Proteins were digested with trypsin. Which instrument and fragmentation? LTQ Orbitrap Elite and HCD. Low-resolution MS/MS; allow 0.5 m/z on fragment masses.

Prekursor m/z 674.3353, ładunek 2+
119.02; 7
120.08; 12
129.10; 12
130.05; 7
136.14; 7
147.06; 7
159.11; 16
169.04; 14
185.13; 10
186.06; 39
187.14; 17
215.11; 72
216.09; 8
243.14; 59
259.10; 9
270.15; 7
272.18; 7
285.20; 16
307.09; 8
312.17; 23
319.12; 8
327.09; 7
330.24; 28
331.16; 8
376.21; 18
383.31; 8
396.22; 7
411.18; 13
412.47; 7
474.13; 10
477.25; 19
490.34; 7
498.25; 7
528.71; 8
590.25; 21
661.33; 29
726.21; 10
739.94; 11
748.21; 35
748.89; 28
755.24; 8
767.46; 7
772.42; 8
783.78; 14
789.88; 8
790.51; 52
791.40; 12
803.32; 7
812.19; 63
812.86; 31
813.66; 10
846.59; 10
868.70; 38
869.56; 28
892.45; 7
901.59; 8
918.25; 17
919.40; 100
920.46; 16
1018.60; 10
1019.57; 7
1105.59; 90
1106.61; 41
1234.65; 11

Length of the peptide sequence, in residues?
13 amino acid residues.

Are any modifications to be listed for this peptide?
Negative.

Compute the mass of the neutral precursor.
1346.656 Da. Working: subtract the proton mass 1.00728 from the m/z, then multiply by 2.

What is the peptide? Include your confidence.
LESVEEALTGGDK 99%

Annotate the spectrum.
129.10 = y1-H2O | 147.06 = y1 | 215.11 = a2 | 243.14 = b2 | 312.17 = b3-H2O | 319.12 = y3 | 330.24 = b3 | 376.21 = y4 | 411.18 = b4-H2O | 477.25 = y5 | 590.25 = y6 | 661.33 = y7 | 772.42 = y8-H2O | 790.51 = y8 | 791.40 = y8 13C | 901.59 = y9-H2O | 919.40 = y9 | 920.46 = y9 13C | 1018.60 = y10 | 1019.57 = y10 13C | 1105.59 = y11 | 1106.61 = y11 13C | 1234.65 = y12